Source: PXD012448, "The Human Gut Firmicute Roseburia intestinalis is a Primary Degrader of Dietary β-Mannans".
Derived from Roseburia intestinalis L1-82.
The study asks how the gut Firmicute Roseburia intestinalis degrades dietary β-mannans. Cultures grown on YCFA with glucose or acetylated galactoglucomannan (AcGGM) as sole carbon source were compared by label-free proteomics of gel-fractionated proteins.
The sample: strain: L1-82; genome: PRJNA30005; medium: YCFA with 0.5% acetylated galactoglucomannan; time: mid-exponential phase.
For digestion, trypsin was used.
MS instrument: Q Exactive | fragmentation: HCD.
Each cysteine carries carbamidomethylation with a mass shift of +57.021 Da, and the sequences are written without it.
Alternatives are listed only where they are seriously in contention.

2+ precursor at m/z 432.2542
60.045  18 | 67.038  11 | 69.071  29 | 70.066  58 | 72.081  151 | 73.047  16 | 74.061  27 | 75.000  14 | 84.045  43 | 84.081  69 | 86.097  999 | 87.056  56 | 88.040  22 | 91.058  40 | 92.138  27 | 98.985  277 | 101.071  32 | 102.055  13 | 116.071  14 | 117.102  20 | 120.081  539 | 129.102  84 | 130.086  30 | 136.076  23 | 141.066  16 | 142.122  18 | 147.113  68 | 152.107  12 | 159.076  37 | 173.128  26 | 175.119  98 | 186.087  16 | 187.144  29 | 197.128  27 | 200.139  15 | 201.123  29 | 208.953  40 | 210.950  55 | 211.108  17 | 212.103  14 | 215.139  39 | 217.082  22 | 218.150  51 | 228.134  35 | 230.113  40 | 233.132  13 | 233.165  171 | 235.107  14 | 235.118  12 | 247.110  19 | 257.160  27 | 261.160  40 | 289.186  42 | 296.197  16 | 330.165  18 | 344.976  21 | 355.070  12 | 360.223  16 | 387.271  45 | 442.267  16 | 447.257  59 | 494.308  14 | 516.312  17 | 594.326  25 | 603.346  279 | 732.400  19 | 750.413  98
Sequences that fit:
#1 IFSEIVR	95%
Modified residues: none; Precursor mass error: +3.0 ppm; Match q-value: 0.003; Residues the ladder does not order: I5-V6
Annotated peaks: 60.045: imm. S, 72.081: imm. V, 84.045: imm. E-H2O, 86.097: imm. L/I, 102.055: imm. E, 120.081: imm. F, 175.119: y1, 217.082: int. SE, 233.165: a2, 235.107: int. FS, 257.160: y2-NH3, 261.160: b2, 330.165: int. SEI, 387.271: y3, 516.312: y4, 603.346: y5, 732.400: y6-H2O, 750.413: y6
Probable second peptide in the scan: LTVQANAFSAAAK/3 at m/z 431.24, with 147.113: y1, 215.139: b2, 218.150: y2, 289.186: y3, 360.223: y4, 442.267: b4, 447.257: y5, 594.326: y6